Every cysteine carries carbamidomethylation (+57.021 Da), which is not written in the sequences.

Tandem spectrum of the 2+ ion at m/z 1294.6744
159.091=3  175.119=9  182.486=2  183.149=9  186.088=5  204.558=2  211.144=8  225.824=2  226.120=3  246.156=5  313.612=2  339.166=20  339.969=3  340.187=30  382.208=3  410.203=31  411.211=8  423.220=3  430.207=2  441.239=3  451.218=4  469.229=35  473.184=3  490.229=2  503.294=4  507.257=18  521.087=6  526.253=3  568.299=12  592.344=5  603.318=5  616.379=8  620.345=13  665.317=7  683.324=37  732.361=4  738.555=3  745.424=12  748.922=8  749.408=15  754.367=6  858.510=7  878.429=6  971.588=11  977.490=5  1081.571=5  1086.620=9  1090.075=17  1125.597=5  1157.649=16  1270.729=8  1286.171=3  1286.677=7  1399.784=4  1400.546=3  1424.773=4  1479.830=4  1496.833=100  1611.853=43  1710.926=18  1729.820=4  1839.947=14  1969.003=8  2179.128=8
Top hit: (pyro)-QLNAPLEEVDPEIADIIELEKAR [99%]
PTMs: cyclisation to pyroglutamate on the N-terminus | Formula: C114H186N28O40 | Share of listed intensity explained: 87% | Bonds covered: 19 of 22 | Stretches of unproven order: Q1-N3, E20-K21
Interpreted peaks: 175.119 y1; 183.149 internal PL-CO; 186.088 internal NA; 211.144 internal PL; 246.156 y2; 339.166 b3; 340.187 internal PLE; 382.208 a4; 410.203 b4; 469.229 internal PLEE; 473.184 internal EEVD; 490.229 b5-NH3; 503.294 y4; 507.257 b5; 526.253 internal PEIAD; 568.299 internal PLEEV; 592.344 a6; 603.318 b6-NH3; 616.379 y5; 620.345 b6; 683.324 internal PLEEVD; 732.361 b7-NH3; 745.424 y6; 748.922 y13 2+; 858.510 y7; 878.429 b8; 971.588 y8; 977.490 b9; 1081.571 y19-NH3 2+; 1086.620 y9; 1090.075 y19 2+; 1125.597 y20 2+; 1157.649 y10; 1270.729 y11; 1286.171 precursor-NH3 2+; 1286.677 precursor-NH3 2+ M+1; 1399.784 y12; 1479.830 y13-NH3; 1496.833 y13; 1611.853 y14; 1710.926 y15; 1839.947 y16; 1969.003 y17; 2179.128 y19

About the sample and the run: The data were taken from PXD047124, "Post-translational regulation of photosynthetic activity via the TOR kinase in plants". Sampled organism(s): Nicotiana benthamiana. Proteins were proteolysed with trypsin. Fragment spectra were generated by HCD and measured on Q Exactive.